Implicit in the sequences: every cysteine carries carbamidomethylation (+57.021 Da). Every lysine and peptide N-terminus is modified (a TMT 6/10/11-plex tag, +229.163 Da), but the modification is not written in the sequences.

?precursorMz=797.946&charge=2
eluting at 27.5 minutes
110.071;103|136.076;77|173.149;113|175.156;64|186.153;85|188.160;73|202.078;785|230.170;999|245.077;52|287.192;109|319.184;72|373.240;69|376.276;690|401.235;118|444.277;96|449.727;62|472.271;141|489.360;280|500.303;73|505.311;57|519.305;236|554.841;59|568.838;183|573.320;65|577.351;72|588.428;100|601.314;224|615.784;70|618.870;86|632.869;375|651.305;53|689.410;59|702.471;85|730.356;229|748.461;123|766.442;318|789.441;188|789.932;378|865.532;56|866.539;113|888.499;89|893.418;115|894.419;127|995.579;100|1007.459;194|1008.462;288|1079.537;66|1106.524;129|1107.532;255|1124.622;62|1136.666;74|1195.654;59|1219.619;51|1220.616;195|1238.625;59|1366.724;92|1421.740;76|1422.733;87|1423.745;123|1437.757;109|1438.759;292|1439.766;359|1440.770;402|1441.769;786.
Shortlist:
1) GNAEEYNVLK (0.99)
Explained intensity: 35% | Cleavages seen: 9 of 9 | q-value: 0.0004 | Measured neutral mass: 1593.877 Da | Peptide ends: one end was not made by the enzyme | Residues whose order the peaks leave open: none
What each peak is: imm. Y (136.076), cleaved tag (230.170), b1 (287.192), a2 (373.240), y1 (376.276), b2 (401.235), a3 (444.277), b3 (472.271), y2 (489.360), a4 (573.320), y3 (588.428), b4 (601.314), y4 (702.471), b5 (730.356), y5 (865.532), b6 (893.418), b6 13C (894.419), b7 (1007.459), b8 (1106.524), b9 (1219.619)

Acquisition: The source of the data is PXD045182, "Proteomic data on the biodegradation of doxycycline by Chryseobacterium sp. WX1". Material from Chryseobacterium sp. P567 was analysed. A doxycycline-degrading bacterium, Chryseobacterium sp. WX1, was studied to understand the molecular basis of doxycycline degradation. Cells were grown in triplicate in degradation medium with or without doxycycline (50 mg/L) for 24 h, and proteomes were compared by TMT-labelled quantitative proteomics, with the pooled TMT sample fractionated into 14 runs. The sample: strain: WX1; material: cells; time: 24 h; medium: doxycycline degradation medium. Protease: trypsin. Tandem mass spectra were obtained on Orbitrap Exploris 480 by means of HCD fragmentation.